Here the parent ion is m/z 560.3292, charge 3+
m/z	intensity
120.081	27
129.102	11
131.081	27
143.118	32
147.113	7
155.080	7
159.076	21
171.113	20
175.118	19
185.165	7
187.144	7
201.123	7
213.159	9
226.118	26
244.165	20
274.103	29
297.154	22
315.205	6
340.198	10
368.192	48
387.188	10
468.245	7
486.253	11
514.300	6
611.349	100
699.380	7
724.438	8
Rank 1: SADLVIGSVLIPGAAAPK
Assignment confidence: 0.99
Mods: none | Elemental formula: C76H131N19O23 | Calculated mass: 1677.9665 Da | Explained intensity: 85% | Bonds covered: 10 of 17 | Observed mass: 1677.966 Da | Order not fixed by the main ion series: S1-A2, I6-L10, G13-A15
Peak assignments: {"129.102": "y1-18", "131.081": "a2", "143.118": "int(IG-28)", "147.113": "y1", "155.080": "int(PG)", "159.076": "b2", "171.113": "int(IG)", "185.165": "int(LV-28)", "213.159": "int(LV)", "226.118": "int(PGA)", "244.165": "y2", "274.103": "b3", "297.154": "int(PGAA)", "315.205": "y3", "368.192": "int(PGAAA)", "387.188": "b4", "468.245": "b5-18", "486.253": "b5", "514.300": "y6", "611.349": "y7", "724.438": "y8"}

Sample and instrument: This sample is of Microbacterium sp. origin. Conditions of this sample: strain: HG3. Proteolytic enzyme: trypsin. Instrument used: Q Exactive HF.